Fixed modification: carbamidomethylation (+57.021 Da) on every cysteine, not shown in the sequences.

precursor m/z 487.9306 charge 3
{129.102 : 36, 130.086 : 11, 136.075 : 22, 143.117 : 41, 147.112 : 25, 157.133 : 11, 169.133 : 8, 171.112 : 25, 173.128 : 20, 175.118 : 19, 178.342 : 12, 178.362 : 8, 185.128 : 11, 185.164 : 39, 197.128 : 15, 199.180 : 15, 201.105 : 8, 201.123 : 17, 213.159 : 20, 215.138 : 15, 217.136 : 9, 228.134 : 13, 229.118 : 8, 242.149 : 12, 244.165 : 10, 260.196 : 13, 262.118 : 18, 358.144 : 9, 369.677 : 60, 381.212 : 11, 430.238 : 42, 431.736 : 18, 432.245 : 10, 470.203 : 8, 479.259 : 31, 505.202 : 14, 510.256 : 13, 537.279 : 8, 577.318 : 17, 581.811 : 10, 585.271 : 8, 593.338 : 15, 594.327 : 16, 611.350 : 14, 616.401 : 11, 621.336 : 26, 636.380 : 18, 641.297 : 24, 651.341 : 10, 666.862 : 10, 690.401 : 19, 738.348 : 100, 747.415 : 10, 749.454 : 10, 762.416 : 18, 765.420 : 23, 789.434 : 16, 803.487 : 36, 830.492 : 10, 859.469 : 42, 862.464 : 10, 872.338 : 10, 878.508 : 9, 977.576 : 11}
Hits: {"QKAPVSLPMESFK": "99%"}
Monoisotopic mass: 1460.7697 Da
Mass error: +0.2 ppm
Explained intensity: 28%
Cleavages seen: 6 of 12
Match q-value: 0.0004
Neutral mass: 1460.770 Da
Peaks accounted for: 738.348 y(6), 369.677 y(6) 2+, 129.102 y(1)-H2O, 147.112 y(1), 641.297 y(5), 594.327 b(6)-NH3, 593.338 b(6)-H2O, 611.350 b(6), 510.256 y(4), 130.086 y(1)-NH3, 381.212 y(3), 358.144 internal-PME

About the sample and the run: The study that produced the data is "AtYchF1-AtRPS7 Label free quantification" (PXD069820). In terms of species, the sample is from Arabidopsis thaliana. The sample: material: whole seedlings; time: 11 days old. Cleavage enzyme: trypsin. Fragmentation: HCD; instrument: Orbitrap Fusion Lumos.